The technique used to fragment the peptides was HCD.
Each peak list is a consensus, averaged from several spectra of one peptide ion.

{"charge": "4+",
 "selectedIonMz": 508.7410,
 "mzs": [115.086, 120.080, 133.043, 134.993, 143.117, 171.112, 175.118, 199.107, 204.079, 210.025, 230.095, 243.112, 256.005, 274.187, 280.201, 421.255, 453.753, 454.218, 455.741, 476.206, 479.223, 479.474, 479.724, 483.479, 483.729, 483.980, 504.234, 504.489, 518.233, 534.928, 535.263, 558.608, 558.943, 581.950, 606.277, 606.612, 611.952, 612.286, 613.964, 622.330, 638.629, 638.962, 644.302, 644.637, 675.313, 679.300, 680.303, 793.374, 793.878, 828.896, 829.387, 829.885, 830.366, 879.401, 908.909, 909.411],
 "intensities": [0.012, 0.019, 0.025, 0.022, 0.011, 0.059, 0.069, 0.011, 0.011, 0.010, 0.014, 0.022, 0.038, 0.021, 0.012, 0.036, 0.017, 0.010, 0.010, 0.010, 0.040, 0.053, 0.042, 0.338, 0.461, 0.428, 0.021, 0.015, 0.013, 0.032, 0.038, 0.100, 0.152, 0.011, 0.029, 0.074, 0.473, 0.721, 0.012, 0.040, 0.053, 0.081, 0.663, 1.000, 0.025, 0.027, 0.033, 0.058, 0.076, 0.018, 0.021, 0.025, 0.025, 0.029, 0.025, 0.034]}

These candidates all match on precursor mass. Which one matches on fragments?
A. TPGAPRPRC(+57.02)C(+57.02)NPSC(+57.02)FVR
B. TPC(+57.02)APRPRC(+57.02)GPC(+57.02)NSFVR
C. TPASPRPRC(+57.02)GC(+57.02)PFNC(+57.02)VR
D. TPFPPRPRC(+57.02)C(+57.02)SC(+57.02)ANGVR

The answer is TPC(+57.02)APRPRC(+57.02)GPC(+57.02)NSFVR, option B. Count the b and y ions that match: 7 for A, 10 for B, 6 for C and 5 for D.

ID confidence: 0.99
Peak identities:
120.08	immonium F
133.04	immonium C(cam)
171.11	a2+
175.12	y1+
199.11	b2+
274.19	y2+
421.26	y3+
483.48	y16++++
483.73	y16++++ iso1
483.98	y16++++ iso2
504.23	prec-H2O++++
504.49	prec-NH3++++
534.93	y13+++
535.26	y13+++ iso1
558.61	y14+++
558.94	y14+++ iso1
611.95	y15+++
612.29	y15+++ iso1
622.33	y5+
644.30	y16+++
644.64	y16+++ iso1
675.31	y11++
793.37	y13-NH3++
793.88	y13-NH3++ iso1
828.90	y14-NH3++
829.39	y14-NH3++ iso1
829.89	y14-NH3++ iso2
908.91	y15-NH3++
909.41	y15-NH3++ iso1